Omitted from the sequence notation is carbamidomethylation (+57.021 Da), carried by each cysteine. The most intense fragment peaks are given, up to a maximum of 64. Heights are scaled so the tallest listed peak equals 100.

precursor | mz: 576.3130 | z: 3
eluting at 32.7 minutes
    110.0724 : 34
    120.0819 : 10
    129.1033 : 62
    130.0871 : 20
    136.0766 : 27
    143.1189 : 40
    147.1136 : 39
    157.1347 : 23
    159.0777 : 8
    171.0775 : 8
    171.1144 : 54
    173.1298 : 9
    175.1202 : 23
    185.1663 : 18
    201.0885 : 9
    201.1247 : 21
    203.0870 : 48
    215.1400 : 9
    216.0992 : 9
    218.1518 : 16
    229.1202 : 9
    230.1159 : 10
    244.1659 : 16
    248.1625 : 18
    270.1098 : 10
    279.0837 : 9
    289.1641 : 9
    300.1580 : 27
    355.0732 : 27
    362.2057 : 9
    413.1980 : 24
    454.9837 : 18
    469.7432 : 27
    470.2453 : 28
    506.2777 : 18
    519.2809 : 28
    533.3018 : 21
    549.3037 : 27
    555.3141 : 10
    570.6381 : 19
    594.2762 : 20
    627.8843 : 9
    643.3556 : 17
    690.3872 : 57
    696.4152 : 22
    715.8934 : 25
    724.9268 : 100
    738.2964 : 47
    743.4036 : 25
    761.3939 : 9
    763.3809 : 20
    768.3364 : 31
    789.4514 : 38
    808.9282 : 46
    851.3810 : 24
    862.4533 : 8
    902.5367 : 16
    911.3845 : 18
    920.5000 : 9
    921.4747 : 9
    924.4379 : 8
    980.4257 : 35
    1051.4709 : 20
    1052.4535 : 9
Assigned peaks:
147.1136: y1 +K
248.1625: y2 +T
362.2057: y3 +N
690.3872: y6 +LSQ
789.4514: y7 +V
902.5367: y8 +L
627.8843: y11^2+ +RPV
696.4152: y12^2+ +H
724.9268: y13^2+ +G
279.0837: b2 +M(ox)M
413.1980: b7^2+
469.7432: b8^2+ +L
519.2809: b9^2+ +V
129.1033: y1-H2O
130.0871: y1-NH3
761.3939: b7-CH4SO
570.6381: p-NH3^3+
110.0724: H immonium
470.2453: b8^2+ M+1
Proposed sequence: M(ox)MGHRPVLVLSQNTK [about even]; or MM(ox)GHRPVLVLSQNTK [less likely]
The site of the modification is ambiguous.
Source protein: T-complex protein 1 subunit gamma (CCT3, P49368)
Protein positions: 1-15

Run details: This sample is of Homo sapiens origin. Protease: trypsin. Fragmentation was carried out by HCD.